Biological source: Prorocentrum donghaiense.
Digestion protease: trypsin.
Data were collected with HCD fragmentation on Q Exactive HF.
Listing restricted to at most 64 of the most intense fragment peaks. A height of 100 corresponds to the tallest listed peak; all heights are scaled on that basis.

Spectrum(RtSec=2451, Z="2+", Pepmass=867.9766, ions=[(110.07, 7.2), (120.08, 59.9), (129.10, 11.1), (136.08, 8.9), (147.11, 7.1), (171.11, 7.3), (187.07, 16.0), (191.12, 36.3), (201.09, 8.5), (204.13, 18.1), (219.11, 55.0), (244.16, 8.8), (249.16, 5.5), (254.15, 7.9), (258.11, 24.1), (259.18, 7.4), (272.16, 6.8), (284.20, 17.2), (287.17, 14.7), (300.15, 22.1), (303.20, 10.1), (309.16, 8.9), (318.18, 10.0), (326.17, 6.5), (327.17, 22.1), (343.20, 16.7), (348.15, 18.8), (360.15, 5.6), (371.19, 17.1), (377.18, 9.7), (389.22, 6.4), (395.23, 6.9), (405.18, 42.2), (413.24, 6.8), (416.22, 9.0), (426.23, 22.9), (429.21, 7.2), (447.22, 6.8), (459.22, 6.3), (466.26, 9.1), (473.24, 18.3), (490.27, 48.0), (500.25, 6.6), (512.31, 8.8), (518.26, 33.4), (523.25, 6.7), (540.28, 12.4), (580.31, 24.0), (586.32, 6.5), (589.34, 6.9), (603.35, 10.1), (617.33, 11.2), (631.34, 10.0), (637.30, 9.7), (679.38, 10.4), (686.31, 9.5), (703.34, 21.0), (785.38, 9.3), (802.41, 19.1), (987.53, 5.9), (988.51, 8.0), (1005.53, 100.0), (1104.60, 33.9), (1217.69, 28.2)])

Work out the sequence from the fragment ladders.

The precursor, m/z 867.9766 with charge state 2+, has neutral mass 1733.939 Da.

y series from the C-terminal end, starting value H2O + H+ (19.018):
y1 147.11: +128.09 = K
y2 204.13: +57.02 = G
y3 303.20: +99.07 = V
y4 466.26: +163.06 = Y
y5 580.31: +114.05 = N
y6 679.38: +99.07 = V
y? 1005.53: +326.15 = an unresolved gap
y? 1104.60: +99.07 = V
y? 1217.69: +113.09 = L/I
Last y ion to whole peptide (MH+): 517.26 = an unresolved gap

b series, reading in from the N-terminus, initial value a proton (1.007):
b2 219.11: +218.10 = possibly A + F (order not shown)
b3 348.15: +129.04 = E
b4 405.18: +57.03 = G
b5 518.26: +113.08 = L/I
b6 631.34: +113.08 = L/I

Combined: [gap 218.10]EGLLV[gap 326.15]VNYVGK. These steps give only the mass of each gap. L is written for L/I.

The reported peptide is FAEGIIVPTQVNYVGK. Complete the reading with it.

218.10 = FA (calculated 218.106)
326.15 = PTQ (calculated 326.159)
Total: 1733.935 Da calculated, 1733.939 Da from the precursor.

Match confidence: high
Identified fragments: 147.11: y1 | 204.13: y2 | 303.20: y3 | 466.26: y4 | 580.31: y5 | 679.38: y6 | 1005.53: y9 | 1104.60: y10 | 1217.69: y11 | 219.11: b2 | 348.15: b3 | 405.18: b4 | 518.26: b5 | 631.34: b6 | 129.10: y1-18 | 987.53: y9-18 | 988.51: y9-17 | 500.25: b5-18 | 191.12: a2 | 377.18: a4 | 490.27: a5 | 603.35: a6 | 171.11: int(GI) | 187.07: int(EG) | 201.09: int(AE) | 258.11: int(AEG) | 284.20: int(GII) | 300.15: int(EGI) | 309.16: int(PTQ-18) | 327.17: int(PTQ) | 371.19: int(AEGI) | 413.24: int(EGII) | 426.23: int(VPTQ) | 540.28: int(PTQVN) | 703.34: int(PTQVNY) | 120.08: imm. F | 136.08: imm. Y